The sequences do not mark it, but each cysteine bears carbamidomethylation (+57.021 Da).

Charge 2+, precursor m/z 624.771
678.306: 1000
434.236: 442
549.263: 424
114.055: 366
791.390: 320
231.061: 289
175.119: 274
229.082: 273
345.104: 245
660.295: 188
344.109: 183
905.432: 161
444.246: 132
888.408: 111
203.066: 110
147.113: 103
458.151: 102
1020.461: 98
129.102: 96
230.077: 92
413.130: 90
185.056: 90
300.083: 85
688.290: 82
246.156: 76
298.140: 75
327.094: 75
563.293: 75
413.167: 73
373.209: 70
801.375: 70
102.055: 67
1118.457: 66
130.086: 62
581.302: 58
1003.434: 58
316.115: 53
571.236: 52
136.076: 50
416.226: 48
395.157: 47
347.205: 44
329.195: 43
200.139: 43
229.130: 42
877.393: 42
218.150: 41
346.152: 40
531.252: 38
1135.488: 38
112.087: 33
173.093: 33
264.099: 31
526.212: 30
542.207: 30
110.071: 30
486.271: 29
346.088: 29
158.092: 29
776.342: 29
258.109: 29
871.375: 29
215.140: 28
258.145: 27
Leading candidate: [Acetyl]-ADDNIEDSTAR (firm)
PTMs: acetylation on the N-terminus; Elemental formula: C48H77N15O24; Intensity explained: 76%; From protein: Kelch-like protein 4 (KLHL4, Q9C0H6); Residues the ladder does not order: none
Fragment annotation: 678.306 = y6, 434.236 = y4, 549.263 = y5, 114.055 = b1, 791.390 = y7, 231.061 = internal DD, 175.119 = y1, 229.082 = b2, 345.104 = internal DDN, 660.295 = y6-18, 344.109 = b3, 905.432 = y8, 888.408 = y8-17, 203.066 = internal DS, 458.151 = b4, 1020.461 = y9, 230.077 = internal DN, 185.056 = internal DS-18, 246.156 = y2, 102.055 = imm E, 1118.457 = y10-17, 1003.434 = y9-17, 316.115 = a3, 571.236 = b5, 416.226 = y4-18, 347.205 = y3, 329.195 = y3-18, 229.130 = y2-17, 531.252 = y5-18, 1135.488 = y10, 112.087 = imm R-17, 173.093 = internal TA, 158.092 = y1-17

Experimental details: The analysed material came from Homo sapiens. Sample details: clinical group: histologically normal; time: adult; material: adrenal gland; extract: basic reversed-phase peptide fractionation; method: basic reversed-phase fractionation, LTQ Orbitrap Velos; fraction: 05. Fragmentation: HCD.